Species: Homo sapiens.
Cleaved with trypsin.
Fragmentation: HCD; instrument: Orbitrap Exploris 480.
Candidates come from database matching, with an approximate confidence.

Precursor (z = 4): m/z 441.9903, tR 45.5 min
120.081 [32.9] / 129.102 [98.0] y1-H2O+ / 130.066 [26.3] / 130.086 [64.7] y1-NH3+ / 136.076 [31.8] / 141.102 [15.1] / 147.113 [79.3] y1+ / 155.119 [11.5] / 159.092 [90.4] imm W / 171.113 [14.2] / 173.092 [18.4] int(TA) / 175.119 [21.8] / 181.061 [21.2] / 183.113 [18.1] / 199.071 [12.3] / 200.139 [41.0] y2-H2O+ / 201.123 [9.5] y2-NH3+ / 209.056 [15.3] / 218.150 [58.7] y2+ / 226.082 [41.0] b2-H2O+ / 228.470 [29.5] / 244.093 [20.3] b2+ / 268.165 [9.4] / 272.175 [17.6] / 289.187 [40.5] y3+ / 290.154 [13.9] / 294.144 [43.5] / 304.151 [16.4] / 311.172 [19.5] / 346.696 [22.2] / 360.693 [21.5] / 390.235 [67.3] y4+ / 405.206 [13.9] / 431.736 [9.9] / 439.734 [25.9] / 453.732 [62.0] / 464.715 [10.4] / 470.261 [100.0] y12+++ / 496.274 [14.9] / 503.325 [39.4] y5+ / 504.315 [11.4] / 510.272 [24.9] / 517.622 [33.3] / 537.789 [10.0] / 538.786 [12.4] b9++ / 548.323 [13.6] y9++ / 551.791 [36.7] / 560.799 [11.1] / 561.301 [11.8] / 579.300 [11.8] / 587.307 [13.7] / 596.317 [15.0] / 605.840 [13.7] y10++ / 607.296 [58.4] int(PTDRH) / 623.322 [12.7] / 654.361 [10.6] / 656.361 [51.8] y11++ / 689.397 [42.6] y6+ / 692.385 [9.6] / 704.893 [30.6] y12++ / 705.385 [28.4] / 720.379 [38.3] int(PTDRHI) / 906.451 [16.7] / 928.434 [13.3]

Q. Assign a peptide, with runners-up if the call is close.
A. ENIPTDRHIWITAAK (prob. 99%)